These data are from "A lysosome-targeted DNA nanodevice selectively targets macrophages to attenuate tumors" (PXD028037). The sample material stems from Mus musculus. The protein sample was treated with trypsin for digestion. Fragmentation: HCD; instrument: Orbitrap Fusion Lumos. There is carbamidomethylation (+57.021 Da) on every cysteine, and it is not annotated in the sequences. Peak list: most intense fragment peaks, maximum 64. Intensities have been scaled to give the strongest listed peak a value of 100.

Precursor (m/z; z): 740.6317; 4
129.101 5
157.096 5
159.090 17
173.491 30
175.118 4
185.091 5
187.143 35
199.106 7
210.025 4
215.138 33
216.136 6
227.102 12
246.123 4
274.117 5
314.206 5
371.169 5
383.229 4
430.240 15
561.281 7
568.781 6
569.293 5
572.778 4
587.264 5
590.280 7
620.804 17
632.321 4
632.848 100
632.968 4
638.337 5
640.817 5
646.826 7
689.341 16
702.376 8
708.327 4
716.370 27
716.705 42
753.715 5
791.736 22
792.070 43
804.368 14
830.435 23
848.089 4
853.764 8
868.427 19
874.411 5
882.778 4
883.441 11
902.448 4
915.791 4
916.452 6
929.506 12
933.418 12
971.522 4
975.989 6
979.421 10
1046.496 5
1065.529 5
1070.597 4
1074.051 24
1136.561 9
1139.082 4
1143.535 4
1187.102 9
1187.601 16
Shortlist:
1. TLVSWPEPVSKPESASKPHGYVLCYK, 90%
Modified residues: only the fixed ones; Monoisotopic mass: 2958.4950 Da; Mass error: +0.9 ppm; Bonds covered: 9 of 25; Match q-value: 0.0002
Peak labels: 129.10 = y_1-H2O | 159.09 = immonium W | 187.14 = a_2 | 215.14 = b_2 | 314.21 = b_3 | 371.17 = internal SWP | 383.23 = b_4-H2O | 568.78 = y_9^2 | 716.37 = y_19^3 | 716.71 = y_19^3+i | 791.74 = y_21^3 | 792.07 = y_21^3+i | 853.76 = y_22^3 | 868.43 = y_15^2 | 882.78 = y_23^3 | 902.45 = y_7 | 915.79 = y_24^3 | 975.99 = y_17^2 | 1065.53 = y_19-NH3^2 | 1074.05 = y_19^2 | 1136.56 = y_9 | 1187.10 = y_21^2 | 1187.60 = y_21^2+i